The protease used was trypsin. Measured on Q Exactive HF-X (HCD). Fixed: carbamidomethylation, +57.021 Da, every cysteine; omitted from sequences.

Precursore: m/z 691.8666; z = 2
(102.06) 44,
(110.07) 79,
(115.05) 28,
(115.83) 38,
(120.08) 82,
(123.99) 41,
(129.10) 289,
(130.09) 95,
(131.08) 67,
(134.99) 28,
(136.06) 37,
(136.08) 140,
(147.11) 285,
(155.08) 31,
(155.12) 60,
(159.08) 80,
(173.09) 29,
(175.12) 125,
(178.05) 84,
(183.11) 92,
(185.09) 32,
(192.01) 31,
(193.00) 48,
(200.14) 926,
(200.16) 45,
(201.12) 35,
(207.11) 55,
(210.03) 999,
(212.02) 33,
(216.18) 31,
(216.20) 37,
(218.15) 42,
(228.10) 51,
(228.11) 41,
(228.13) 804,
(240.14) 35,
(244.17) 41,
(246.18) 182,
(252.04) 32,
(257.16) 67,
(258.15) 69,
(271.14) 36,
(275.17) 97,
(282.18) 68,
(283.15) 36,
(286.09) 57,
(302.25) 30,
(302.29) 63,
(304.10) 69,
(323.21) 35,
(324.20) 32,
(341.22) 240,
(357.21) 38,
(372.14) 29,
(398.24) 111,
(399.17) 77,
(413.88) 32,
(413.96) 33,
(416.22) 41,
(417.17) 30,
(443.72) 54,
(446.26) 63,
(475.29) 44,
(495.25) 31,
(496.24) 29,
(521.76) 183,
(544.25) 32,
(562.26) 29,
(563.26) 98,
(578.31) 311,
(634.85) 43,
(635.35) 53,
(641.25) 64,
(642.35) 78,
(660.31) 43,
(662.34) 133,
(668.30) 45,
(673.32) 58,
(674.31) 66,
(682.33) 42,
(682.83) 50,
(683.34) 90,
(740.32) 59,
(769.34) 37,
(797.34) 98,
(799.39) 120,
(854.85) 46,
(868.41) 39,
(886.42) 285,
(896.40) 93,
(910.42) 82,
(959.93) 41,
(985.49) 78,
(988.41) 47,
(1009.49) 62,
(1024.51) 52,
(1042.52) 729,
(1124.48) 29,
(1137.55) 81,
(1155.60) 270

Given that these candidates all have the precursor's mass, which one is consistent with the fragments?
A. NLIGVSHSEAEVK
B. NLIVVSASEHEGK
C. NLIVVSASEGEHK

Result: A, NLIGVSHSEAEVK. b and y ions matched to peaks: 17 for A, 8 for B and 8 for C.

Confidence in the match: confident, 99%
Assignments: 147.11 [y1]; 246.18 [y2]; 446.26 [y4]; 662.34 [y6]; 799.39 [y7]; 886.42 [y8]; 443.72 [y8++]; 985.49 [y9]; 1042.52 [y10]; 521.76 [y10++]; 1155.60 [y11]; 578.31 [y11++]; 634.85 [y12++]; 228.13 [b2]; 341.22 [b3]; 398.24 [b4]; 1137.55 [b11]; 129.10 [y1-H2O]; 130.09 [y1-NH3]; 357.21 [y3-H2O]; 868.41 [y8-H2O]; 1024.51 [y10-H2O]; 323.21 [b3-H2O]; 324.20 [b3-NH3]; 496.24 [b10-NH3++]; 200.14 [a2]; 102.06 [imm E]; 110.07 [imm H]; 635.35 [y12++ isotope]